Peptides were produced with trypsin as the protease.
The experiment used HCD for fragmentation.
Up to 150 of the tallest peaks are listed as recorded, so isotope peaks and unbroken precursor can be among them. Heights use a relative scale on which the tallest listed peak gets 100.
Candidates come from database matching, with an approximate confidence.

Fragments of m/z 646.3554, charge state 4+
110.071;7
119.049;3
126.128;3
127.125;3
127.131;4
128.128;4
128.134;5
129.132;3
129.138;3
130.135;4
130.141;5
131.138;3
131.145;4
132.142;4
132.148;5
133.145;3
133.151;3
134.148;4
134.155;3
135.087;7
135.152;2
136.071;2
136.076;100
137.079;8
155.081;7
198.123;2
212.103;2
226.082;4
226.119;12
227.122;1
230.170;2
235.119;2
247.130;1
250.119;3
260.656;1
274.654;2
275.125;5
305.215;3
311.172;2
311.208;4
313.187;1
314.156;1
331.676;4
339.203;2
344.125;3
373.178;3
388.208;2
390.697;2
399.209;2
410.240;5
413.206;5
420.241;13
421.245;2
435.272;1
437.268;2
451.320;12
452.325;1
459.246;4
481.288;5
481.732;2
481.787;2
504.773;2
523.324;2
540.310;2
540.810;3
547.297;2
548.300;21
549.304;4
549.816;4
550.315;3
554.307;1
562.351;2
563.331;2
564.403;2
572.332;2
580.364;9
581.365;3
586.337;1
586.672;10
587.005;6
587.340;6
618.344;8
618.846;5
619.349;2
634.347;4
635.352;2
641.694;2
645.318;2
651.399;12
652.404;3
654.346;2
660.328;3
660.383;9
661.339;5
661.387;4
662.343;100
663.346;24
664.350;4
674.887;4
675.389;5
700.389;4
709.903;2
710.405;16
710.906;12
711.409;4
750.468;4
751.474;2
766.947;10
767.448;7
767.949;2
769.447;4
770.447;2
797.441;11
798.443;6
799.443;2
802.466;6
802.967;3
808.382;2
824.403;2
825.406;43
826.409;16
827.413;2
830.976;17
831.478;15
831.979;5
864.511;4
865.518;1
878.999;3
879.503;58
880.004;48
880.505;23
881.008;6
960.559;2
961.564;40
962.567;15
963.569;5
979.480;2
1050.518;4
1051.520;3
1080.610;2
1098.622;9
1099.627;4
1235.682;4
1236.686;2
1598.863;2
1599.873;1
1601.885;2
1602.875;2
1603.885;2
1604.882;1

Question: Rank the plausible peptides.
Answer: (+304.21)-DQNYPGAIAIHHPNVAEK(+304.21) [99%]

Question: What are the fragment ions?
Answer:
- y1, 451.32
- y2, 580.36
- y3, 651.40
- y4, 750.47
- y5, 864.51
- y6, 961.56
- y6(2+), 481.29
- y7, 1098.62
- y7(2+), 549.82
- y8, 1235.68
- y8(2+), 618.34
- y9(2+), 674.89
- y10(2+), 710.41
- y11(2+), 766.95
- y12(2+), 802.47
- y13(2+), 830.98
- y14(2+), 879.50
- y14(3+), 586.67
- b1, 420.24
- b2, 548.30
- b3, 662.34
- b4, 825.41
- b6, 979.48
- b7, 1050.52
- y2-H2O, 562.35
- y2-NH3, 563.33
- y7-H2O, 1080.61
- y7-H2O(2+), 540.81
- b4-NH3, 808.38
- a3, 634.35
- int PG, 155.08
- int PN, 212.10
- int PGA, 226.12
- int HP, 235.12
- int HH-CO, 247.13
- int HH, 275.13
- int PNV, 311.17
- int GAIA, 313.19
- int PGAI, 339.20
- int IHH, 388.21
- int PGAIA, 410.24
- int IAIH, 435.27
- int AIHH, 459.25
- int PGAIAI, 523.32
- Imm-H, 110.07
- Imm-Y, 136.08
- intact tag, 305.22
- reporter, 126.13
- reporter, 127.13
- reporter, 127.13
- reporter, 128.13
- reporter, 128.13
- reporter, 129.13
- reporter, 129.14
- reporter, 130.14
- reporter, 130.14
- reporter, 131.14
- reporter, 131.15
- reporter, 132.14
- reporter, 132.15
- reporter, 133.15
- reporter, 133.15
- reporter, 134.15
- reporter, 134.16
- reporter, 135.15
- Imm-Y isotope, 137.08
- int PGA isotope, 227.12
- b1 isotope, 421.25
- y1 isotope, 452.33
- y6(2+) isotope, 481.79
- b2 isotope, 549.30
- y7(2+) isotope, 550.32
- y2 isotope, 581.37
- y14(3+) isotope, 587.01
- y14(3+) 2nd isotope, 587.34
- y8(2+) isotope, 618.85
- y8(2+) 2nd isotope, 619.35
- a3 isotope, 635.35
- y3 isotope, 652.40
- b3 isotope, 663.35
- b3 2nd isotope, 664.35
- y9(2+) isotope, 675.39
- y10(2+) isotope, 710.91
- y10(2+) 2nd isotope, 711.41
- y4 isotope, 751.47
- y11(2+) isotope, 767.45
- y11(2+) 2nd isotope, 767.95
- y12(2+) isotope, 802.97
- b4 isotope, 826.41
- b4 2nd isotope, 827.41
- y13(2+) isotope, 831.48
- y13(2+) 2nd isotope, 831.98
- y5 isotope, 865.52
- y14(2+) isotope, 880.00
- y14(2+) 2nd isotope, 880.51
- y14(2+) 3rd isotope, 881.01
- y6 isotope, 962.57
- y6 2nd isotope, 963.57
- b7 isotope, 1051.52
- y7 isotope, 1099.63
- y8 isotope, 1236.69

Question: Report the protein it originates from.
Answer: Protease 1 (P15636, Achromobacter lyticus), residues 343 to 360.

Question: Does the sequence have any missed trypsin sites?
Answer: No missed sites.

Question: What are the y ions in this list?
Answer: y1, y2, y3, y4, y5, y6, y7, y8, y9, y10, y11, y12, y13 and y14.